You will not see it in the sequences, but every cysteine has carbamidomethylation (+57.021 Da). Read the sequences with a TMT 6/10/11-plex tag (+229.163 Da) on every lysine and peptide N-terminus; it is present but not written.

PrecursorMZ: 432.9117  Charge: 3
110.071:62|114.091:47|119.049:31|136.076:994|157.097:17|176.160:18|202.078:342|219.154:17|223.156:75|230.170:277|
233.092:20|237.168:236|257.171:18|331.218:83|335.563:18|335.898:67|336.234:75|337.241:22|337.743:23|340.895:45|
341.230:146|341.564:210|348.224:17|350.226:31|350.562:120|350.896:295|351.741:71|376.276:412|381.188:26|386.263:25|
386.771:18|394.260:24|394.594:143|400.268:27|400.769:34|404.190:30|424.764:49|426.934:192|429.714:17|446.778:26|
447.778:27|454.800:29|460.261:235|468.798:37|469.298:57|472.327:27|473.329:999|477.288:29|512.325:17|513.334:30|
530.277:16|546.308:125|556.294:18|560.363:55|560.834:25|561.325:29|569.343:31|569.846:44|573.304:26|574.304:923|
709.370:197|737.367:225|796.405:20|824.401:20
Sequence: TENYSPK - 99%
Calculated monoisotopic mass: 1295.7127 Da
Precursor error: +0.4 ppm
Intensity explained: 63%
Bond coverage: 6 of 6
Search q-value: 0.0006
Measured neutral mass: 1295.713 Da
Residues the ladder does not order: none
Assignments:
136.076: imm(Y)
230.170: tag ion
237.168: y(2)++
331.218: b(1)
376.276: y(1)
460.261: b(2)
473.329: y(2)
546.308: a(3)
556.294: b(3)-H2O
560.363: y(3)
574.304: b(3)
709.370: a(4)
737.367: b(4)
796.405: a(5)
824.401: b(5)

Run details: The sample material stems from Chryseobacterium sp. P567. Sample conditions: strain: WX1; material: cells; time: 24 h; medium: doxycycline degradation medium. The peptides result from digestion with trypsin. The fragmentation method was HCD, and the measurements were made on Orbitrap Exploris 480.